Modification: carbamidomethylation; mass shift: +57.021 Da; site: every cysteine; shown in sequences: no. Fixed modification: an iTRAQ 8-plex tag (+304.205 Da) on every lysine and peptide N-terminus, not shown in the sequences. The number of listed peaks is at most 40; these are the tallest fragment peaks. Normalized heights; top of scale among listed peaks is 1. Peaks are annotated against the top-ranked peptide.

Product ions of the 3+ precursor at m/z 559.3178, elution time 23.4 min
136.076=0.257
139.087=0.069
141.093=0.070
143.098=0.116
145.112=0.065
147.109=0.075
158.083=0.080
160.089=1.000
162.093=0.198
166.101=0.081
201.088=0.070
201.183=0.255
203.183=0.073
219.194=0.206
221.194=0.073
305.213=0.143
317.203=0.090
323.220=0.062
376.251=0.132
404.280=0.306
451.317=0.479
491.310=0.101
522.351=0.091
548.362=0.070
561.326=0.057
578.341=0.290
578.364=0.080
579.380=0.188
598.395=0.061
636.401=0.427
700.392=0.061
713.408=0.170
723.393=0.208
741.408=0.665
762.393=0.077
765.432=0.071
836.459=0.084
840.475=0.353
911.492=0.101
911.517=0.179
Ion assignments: y1+ +K = 451.32; y2+ +A = 522.35; y3+ +G = 579.38; y4+ +G = 636.40; y5+ +E = 765.43; b1+ +V = 404.28; b2+ +S = 491.31; b3+ +S = 578.34; b4+ +Y = 741.41; b5+ +V = 840.48; b6+ +A = 911.52; b4-H2O+ = 723.39; a4+ = 713.41; int. AE = 201.09; Y immonium = 136.08; cleaved tag = 305.21
Top candidate: VSSYVAEGGAK (confident)
Modified residues: only the fixed ones | Matched intensity: 55% | Bond coverage: 10 of 10 | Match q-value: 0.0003 | Protein: Aldehyde dehydrogenase family 16 member A1 (Aldh16a1, Q571I9) | Residues the ladder does not order: none

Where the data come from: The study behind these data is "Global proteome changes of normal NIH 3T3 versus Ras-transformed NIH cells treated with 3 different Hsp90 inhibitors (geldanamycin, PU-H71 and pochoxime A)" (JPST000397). The material is from Mus musculus. Sample conditions: material: cultured fibroblast cells; time: 24 h treatment; medium: DMEM with 10% fetal bovine serum; mixed in run: normal NIH-3T3 and Ras-transformed NIH-3T3 cells treated with vehicle (DMSO), geldanamycin, PU-H71 or pochoxime A. Proteins were subjected to digestion with trypsin. Acquisition instrument: TripleTOF 5600.